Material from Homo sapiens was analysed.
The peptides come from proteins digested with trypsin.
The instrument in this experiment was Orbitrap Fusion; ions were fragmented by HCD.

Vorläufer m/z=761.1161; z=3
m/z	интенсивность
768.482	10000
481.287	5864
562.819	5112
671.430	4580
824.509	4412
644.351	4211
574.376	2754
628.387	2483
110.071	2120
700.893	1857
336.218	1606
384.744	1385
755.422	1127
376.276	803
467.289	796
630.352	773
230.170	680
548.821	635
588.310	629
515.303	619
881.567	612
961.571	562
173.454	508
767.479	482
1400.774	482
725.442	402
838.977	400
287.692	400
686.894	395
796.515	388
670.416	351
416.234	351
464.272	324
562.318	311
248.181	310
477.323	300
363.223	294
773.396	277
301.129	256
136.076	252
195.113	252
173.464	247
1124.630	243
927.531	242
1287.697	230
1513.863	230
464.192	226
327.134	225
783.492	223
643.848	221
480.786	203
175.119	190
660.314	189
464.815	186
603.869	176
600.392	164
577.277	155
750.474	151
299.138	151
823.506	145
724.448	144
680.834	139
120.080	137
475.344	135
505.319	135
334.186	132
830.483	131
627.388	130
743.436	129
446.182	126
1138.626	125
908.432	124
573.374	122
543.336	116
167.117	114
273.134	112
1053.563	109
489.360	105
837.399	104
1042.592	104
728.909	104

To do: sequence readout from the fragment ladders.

With m/z 761.1161 and charge 3+, the precursor has a neutral mass of 2280.326 Da.

Reading from the C-terminal end, the y series starts at water plus a proton (19.018):
y1 376.276: +357.258 = K(+229.16)
y2 477.323: +101.047 = T
y3 574.376: +97.053 = P
y4 671.430: +97.054 = P
y5 768.482: +97.052 = P
y6 881.567: +113.085 = L/I
Remaining mass between the last y ion and MH+: 1399.77 = residues left unassigned

With a proton (1.007) as the starting point, the b ladder from the N-terminus reads:
b(n) 416.234: +415.227 = a gap that fits W, or A + D, or E + G, after taking off the terminal +229.16 (order open)
b(n) 515.303: +99.069 = V
b(n) 628.387: +113.084 = L/I
b(n) 725.442: +97.055 = P
b(n) 824.509: +99.067 = V
b(n) 961.571: +137.062 = H
b(n) 1124.630: +163.059 = Y
b(n) 1287.697: +163.067 = Y
b(n) 1400.774: +113.077 = L/I
b(n) 1513.863: +113.089 = L/I

These singly charged ions give only part of the sequence: (415.227 Da)VLPVHYYLLPPPTK(tmt). Mass does not tell L from I, so L stands for either.

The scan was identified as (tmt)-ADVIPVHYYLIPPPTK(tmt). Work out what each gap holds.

- (tmt)-AD: calculated 415.227, observed 415.227
Total: 2280.329 Da calculated, 2280.326 Da from the precursor.

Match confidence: 0.99
What each peak is: imm H (110.071) | imm Y (136.076) | internal-PP-CO (167.117) | internal-PP (195.113) | tag ion (230.170) | internal-HY-CO (273.134) | y(3)++ (287.692) | internal-YY-CO (299.138) | internal-HY (301.129) | internal-YY (327.134) | internal-PVH (334.186) | y(4)++ (336.218) | y(1) (376.276) | y(5)++ (384.744) | b(2) (416.234) | internal-HYY (464.192) | y(2) (477.323) | b(7)++ (481.287) | b(3) (515.303) | b(8)++ (562.819) | y(3) (574.376) | internal-HYYL (577.277) | a(4) (600.392) | b(4) (628.387) | b(9)++ (644.351) | internal-PVHYY (660.314) | y(4) (671.430) | b(10)++ (700.893) | b(5) (725.442) | y(5)-H2O (750.474) | y(5) (768.482) | internal-PVHYYL (773.396) | a(6) (796.515) | b(6) (824.509) | y(6) (881.567) | b(7) (961.571) | b(8) (1124.630) | b(9) (1287.697) | b(10) (1400.774) | b(11) (1513.863)